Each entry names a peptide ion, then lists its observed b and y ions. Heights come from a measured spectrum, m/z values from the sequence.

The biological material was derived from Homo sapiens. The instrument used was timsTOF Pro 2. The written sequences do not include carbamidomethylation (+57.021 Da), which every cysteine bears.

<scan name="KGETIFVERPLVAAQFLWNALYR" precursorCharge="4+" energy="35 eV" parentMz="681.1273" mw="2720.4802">
<mz>315.166 338.182 416.214 451.266 522.303 530.793 579.319 635.861 636.346 676.366 685.396 720.914 756.433 775.435 820.462 822.426 893.996 935.510 950.538 1060.579 1082.578 1268.689 1511.858</mz>
<int>22 60 13 26 11 40 86 26 68 63 46 78 37 14 69 100 40 31 62 11 68 11 26</int>
<assignment>"b3" "y2" "b4" "y3" "y4" "b9++" "b10++" "b11++" "y5" "b6" "b12++" "b13++" "b14++" "b7" "b15++" "y6" "b16++" "y7" "b17++" "b9" "y8" "y21++" "b14"</assignment>
</scan>

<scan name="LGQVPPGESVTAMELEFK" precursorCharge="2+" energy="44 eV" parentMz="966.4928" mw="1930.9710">
<mz>299.171 398.240 495.293 536.308 592.345 778.409 964.510 968.476 1067.544 1437.693 1534.746</mz>
<int>100 63 55 62 9 19 8 9 8 50 28</int>
<assignment>"b3" "b4" "b5" "y4" "b6" "b8" "b10" "y8" "y9" "y13" "y14"</assignment>
</scan>

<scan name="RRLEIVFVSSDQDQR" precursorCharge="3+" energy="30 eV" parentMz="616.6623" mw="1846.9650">
<mz>278.172 303.178 384.248 418.204 457.782 507.316 546.263 550.832 651.862 668.420 715.891 773.405 835.354 934.422 1081.491 1293.643</mz>
<int>62 58 41 23 37 100 56 91 45 39 65 70 52 21 19 19</int>
<assignment>"b4++" "y2" "b6++" "y3" "b7++" "b8++" "y4" "b9++" "b11++" "b5" "b12++" "b13++" "y7" "y8" "y9" "y11"</assignment>
</scan>

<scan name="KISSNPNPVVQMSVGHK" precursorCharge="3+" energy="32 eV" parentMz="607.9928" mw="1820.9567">
<mz>284.172 314.177 341.193 371.198 416.250 419.725 440.262 443.234 527.294 530.293 541.295 627.346 646.843 658.334 741.389 741.393 786.393 885.461 937.510 984.530 1081.582</mz>
<int>34 36 6 50 27 42 6 33 58 50 18 16 8 31 100 15 31 28 22 16 33</int>
<assignment>"y2" "b6++" "y3" "b7++" "b4" "b8++" "y4" "y8++" "y5" "b5" "y10++" "b6" "y12++" "y6" "b7" "b14++" "y7" "y8" "b9" "y9" "y10"</assignment>
</scan>

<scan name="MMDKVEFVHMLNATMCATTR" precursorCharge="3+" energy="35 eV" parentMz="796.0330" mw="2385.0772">
<mz>263.088 378.115 559.262 569.771 605.279 608.282 624.782 681.324 738.346 739.323 840.370 881.390 940.944 980.458 1025.450 1062.505 1117.517 1138.534 1269.575 1406.634 1505.702</mz>
<int>83 40 96 24 11 13 11 87 100 26 25 51 61 17 27 24 11 61 28 52 51</int>
<assignment>"b2" "b3" "b9++" "y10++" "b5" "y5" "b10++" "b11++" "b12++" "y6" "y7" "b7" "y16++" "b8" "y9" "y18++" "b9" "y10" "y11" "y12" "y13"</assignment>
</scan>

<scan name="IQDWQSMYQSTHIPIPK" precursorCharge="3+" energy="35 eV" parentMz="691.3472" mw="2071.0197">
<mz>244.166 352.726 357.177 446.766 454.302 567.386 592.327 671.315 701.363 704.445 753.328 765.393 805.493 892.525 914.938 1183.647 1314.688 1401.719 1529.778</mz>
<int>71 49 23 62 38 66 24 28 12 13 45 53 41 12 25 26 100 55 34</int>
<assignment>"y2" "y6++" "b3" "y8++" "y4" "y5" "y10++" "b5" "y12++" "y6" "b12++" "y13++" "y7" "y8" "b15++" "y10" "y11" "y12" "y13"</assignment>
</scan>

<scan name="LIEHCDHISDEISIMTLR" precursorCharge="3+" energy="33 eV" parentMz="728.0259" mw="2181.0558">
<mz>453.200 520.291 553.258 582.800 610.772 633.375 675.293 720.407 731.835 765.385 775.351 833.491 905.393 913.930 978.451 1077.561 1164.593 1349.579</mz>
<int>23 69 45 45 88 21 100 23 53 51 51 14 21 59 49 21 29 27</int>
<assignment>"b7++" "y4" "b9++" "y10++" "b10++" "y5" "b11++" "y6" "b12++" "y13++" "b13++" "y7" "b7" "y15++" "y16++" "y9" "y10" "b11"</assignment>
</scan>